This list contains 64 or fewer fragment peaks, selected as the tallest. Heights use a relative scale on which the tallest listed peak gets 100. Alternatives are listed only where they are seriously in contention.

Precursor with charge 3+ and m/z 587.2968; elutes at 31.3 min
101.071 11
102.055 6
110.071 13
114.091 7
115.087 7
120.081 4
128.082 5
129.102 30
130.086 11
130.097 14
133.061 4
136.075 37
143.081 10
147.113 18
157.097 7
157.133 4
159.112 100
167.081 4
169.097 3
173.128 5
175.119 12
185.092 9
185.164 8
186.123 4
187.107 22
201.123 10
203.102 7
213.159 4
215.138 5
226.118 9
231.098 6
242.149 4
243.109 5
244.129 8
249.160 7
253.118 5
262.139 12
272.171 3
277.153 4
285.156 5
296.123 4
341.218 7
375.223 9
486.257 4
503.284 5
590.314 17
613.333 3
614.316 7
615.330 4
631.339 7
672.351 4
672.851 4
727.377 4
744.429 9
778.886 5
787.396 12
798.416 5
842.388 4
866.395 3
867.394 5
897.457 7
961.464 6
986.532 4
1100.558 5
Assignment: SVTEDKNNQIQQLDK (prob. 99%)
Monoisotopic mass: 1758.8748 Da
Mass error: -3.5 ppm
Share of listed intensity explained: 56%
Bond coverage: 10 of 14
Precursor neutral mass: 1758.869 Da
Fragment assignments: a2 = 159.112, y1-H2O = 129.102, b2 = 187.107, y1 = 147.113, y13++ = 787.396, y2 = 262.139, immonium Q = 101.071, y1-NH3 = 130.086, internal VT = 201.123, y3 = 375.223, y6 = 744.429, y2-H2O = 244.129, y5 = 631.339, y5-NH3 = 614.316, internal TE-CO = 203.102, internal TE = 231.098, immonium E = 102.055, y4 = 503.284, y9 = 1100.558, internal VT-CO = 173.128, internal NQ = 243.109, y13-NH3++ = 778.886, y11++ isotope = 672.851, y11++ = 672.351, internal QI = 242.149, y8 = 986.532, y4-NH3 = 486.257, b2-H2O = 169.097, y5-H2O = 613.333

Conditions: Species: Drosophila melanogaster. The proteins had been digested by trypsin. Peptides were fragmented with HCD and the spectra were recorded on Q Exactive.